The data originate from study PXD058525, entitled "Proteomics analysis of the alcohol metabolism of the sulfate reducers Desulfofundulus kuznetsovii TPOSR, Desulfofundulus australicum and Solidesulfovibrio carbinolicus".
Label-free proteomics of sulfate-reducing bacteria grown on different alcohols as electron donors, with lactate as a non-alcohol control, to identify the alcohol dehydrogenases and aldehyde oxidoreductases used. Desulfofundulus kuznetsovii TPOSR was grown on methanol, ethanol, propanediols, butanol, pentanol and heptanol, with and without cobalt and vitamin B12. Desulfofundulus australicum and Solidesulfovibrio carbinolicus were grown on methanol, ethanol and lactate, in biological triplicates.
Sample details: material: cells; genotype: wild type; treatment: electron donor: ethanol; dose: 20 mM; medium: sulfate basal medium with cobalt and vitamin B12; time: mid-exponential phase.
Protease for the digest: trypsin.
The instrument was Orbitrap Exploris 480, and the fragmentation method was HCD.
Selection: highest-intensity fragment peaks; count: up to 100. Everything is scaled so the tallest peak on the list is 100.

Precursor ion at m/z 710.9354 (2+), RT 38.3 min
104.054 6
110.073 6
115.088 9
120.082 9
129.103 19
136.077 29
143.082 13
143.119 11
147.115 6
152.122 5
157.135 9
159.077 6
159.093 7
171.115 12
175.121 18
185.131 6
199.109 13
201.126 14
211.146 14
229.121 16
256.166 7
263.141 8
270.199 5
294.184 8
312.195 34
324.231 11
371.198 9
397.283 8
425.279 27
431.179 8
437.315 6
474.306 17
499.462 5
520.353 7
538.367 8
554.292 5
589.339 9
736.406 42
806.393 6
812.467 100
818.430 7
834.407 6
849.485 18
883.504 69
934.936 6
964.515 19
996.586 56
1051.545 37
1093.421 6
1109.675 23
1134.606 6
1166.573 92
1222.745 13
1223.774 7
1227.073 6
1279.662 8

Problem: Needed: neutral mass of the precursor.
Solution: 1419.856 Da; that is (m/z − 1.00728) times 2.

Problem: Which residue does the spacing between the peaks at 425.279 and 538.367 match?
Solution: Spacing 113.088 -> leucine or isoleucine (L/I), residue mass 113.084.

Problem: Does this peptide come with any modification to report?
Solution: None to report.

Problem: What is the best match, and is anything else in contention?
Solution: TPLLLAPLAENLR
Match probability: 0.99

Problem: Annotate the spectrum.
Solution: 157.135 (LA-CO internal), 171.115 (a2), 175.121 (y1), 185.131 (LA internal), 199.109 (b2), 211.146 (PL internal), 294.184 (b3-H2O), 312.195 (b3), 324.231 (PLL internal), 397.283 (a4), 425.279 (b4), 437.315 (PLLL internal), 520.353 (b5-H2O), 538.367 (b5), 812.467 (y7), 883.504 (y8), 996.586 (y9), 1109.675 (y10), 1222.745 (y11)
Another precursor seems to contribute: AAIDSDIFDSLVR/2 at m/z 711.38, with 143.082 (b2), 256.166 (b3), 371.198 (b4), 474.306 (y4), 589.339 (y5), 736.406 (y6), 849.485 (y7), 964.515 (y8), 1051.545 (y9), 1166.573 (y10), 1279.662 (y11)